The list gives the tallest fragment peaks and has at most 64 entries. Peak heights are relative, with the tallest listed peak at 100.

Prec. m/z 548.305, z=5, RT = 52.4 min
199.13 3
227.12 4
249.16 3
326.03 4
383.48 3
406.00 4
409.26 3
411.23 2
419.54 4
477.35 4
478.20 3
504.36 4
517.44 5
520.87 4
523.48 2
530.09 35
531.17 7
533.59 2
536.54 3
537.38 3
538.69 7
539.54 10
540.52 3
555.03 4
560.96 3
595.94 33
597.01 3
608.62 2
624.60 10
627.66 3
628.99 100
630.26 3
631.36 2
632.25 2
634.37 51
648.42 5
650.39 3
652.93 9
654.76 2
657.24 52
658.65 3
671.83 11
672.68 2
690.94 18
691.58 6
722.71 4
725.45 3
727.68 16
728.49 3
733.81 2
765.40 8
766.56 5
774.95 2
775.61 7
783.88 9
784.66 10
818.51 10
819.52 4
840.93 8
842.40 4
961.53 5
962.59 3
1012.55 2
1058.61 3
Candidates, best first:
- ILKGQQGLDSRPGESLPPVDFDKLK - almost certain, 99%
Bonds covered: 8 of 24
Precursor neutral mass: 2736.489 Da
Order taken from the database: K3-G7, S10-S15, P18-V19, D20-K25
What each peak is:
  199.13 a2
  227.12 b2
  530.09 y9^2+
  595.94 y16^3+
  634.37 y17^3+
  671.83 y18^3+
  690.94 y19^3+ or b20-18^3+
  725.45 b7
  765.40 y6
  783.88 b15^2+
  961.53 y8
  962.59 y8 isotope
  1058.61 y9

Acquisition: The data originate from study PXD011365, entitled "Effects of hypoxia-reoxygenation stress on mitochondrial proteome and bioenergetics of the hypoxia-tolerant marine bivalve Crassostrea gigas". Sample source (organism): Magallana gigas. Conditions of this sample: material: gill mitochondria. Protease for the digest: trypsin. MS2 fragmentation method: CID. Fragment masses are of low resolution, good to about 0.5 m/z.